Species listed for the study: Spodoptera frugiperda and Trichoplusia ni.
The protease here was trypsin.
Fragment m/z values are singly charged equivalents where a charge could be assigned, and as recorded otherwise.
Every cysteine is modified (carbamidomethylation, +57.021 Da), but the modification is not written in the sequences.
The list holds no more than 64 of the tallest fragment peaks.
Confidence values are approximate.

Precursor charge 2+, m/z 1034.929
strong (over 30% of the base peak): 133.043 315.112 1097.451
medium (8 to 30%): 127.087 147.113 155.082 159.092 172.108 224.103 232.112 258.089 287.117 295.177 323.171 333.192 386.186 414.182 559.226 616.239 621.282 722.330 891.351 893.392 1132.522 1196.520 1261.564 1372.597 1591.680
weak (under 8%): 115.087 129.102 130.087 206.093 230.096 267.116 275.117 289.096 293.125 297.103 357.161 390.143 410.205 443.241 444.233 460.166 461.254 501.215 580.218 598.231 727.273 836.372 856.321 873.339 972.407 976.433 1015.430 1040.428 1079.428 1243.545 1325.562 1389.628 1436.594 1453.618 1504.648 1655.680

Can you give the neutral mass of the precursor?
Result 2067.843 Da; calc: (m/z − 1.00728) × 2.

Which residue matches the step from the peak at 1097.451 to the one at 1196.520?
Observed 99.069, residue mass 99.068, matched to valine (V).

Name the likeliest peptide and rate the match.
GPCVSDQEVGM[Oxidation]GNTCQWK (prob. 99%)

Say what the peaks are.
| m/z | ion |
|---|---|
| 147.113 | y1 |
| 333.192 | y2 |
| 461.254 | y3 |
| 621.282 | y4 |
| 722.330 | y5 |
| 836.372 | y6 |
| 893.392 | y7 |
| 1040.428 | y8 |
| 1097.451 | y9 |
| 1196.520 | y10 |
| 1325.562 | y11 |
| 1453.618 | y12 |
| 1655.680 | y14 |
| 155.082 | b2 |
| 315.112 | b3 |
| 414.182 | b4 |
| 501.215 | b5 |
| 616.239 | b6 |
| 873.339 | b8 |
| 972.407 | b9 |
| 129.102 | y1-H2O |
| 130.087 | y1-NH3 |
| 443.241 | y3-H2O |
| 976.433 | y8-CH4SO |
| 1132.522 | y10-CH4SO |
| 1261.564 | y11-CH4SO |
| 1389.628 | y12-CH4SO |
| 1436.594 | y12-NH3 |
| 1504.648 | y13-CH4SO |
| 1591.680 | y14-CH4SO |
| 297.103 | b3-H2O |
| 598.231 | b6-H2O |
| 727.273 | b7-NH3 |
| 856.321 | b8-NH3 |
| 127.087 | a2 |
| 287.117 | a3 |
| 386.186 | a4 |
| 230.096 | internal PC-CO |
| 258.089 | internal PC |
| 289.096 | internal CQ |
| 357.161 | internal PCV |
| 390.143 | internal TCQ |
| 460.166 | internal SDQE |
| 133.043 | immonium C(cam) |
| 159.092 | immonium W |

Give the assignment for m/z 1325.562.
The ion at m/z 1325.562 is y11, corresponding to the last 11 residues (EVGMGNTCQWK), charge 1+.

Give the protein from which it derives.
Protein transport protein SEC23 (LOC118275263, A0A9R0DQI1, Spodoptera frugiperda), residues 431 to 448; it is shared, with other genes numbering 2.

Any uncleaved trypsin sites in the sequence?
The peptide contains none.